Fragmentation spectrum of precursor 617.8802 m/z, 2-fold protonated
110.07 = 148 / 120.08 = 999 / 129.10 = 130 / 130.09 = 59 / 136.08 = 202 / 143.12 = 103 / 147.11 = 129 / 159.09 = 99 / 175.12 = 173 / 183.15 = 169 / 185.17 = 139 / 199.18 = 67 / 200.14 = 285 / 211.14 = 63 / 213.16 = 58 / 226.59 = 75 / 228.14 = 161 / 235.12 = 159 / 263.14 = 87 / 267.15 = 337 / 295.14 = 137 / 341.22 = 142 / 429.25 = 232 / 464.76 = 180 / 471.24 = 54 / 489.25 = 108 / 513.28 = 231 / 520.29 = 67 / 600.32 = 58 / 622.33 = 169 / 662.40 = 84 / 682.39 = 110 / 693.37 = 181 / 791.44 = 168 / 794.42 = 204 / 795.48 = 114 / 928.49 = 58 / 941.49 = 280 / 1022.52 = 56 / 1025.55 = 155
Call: NILVIGPVPGQK
Confidence in the match: almost certain
Other possibilities: none
Formula: C57H99N15O15
Theoretical neutral mass: 1233.7445 Da
Intensity explained: 21%
Measured neutral mass: 1233.746 Da
Residues whose order the peaks leave open: N1-I2, G6-V8, P9-Q11
Fragment ions:
a2: 200.14
y4: 429.25
b2: 228.14
b3: 341.22
y1-H2O: 129.10
y1: 147.11
y8: 795.48
y7: 682.39
y1-NH3: 130.09
Further peaks fit a co-eluting peptide: FFFTAGGGIYR/2 at m/z 618.32, with y1 175.12, b2 295.14, y6 622.33, y7 693.37, y8 794.42, y9 941.49

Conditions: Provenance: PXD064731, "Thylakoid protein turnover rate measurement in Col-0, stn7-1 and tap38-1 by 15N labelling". Material from Arabidopsis thaliana was analysed. Sample conditions: strain: Col-0; genotype: wild type; treatment: 15N metabolic labelling. The digest was prepared with trypsin. The instrument in this experiment was Orbitrap Exploris 240; ions were fragmented by HCD.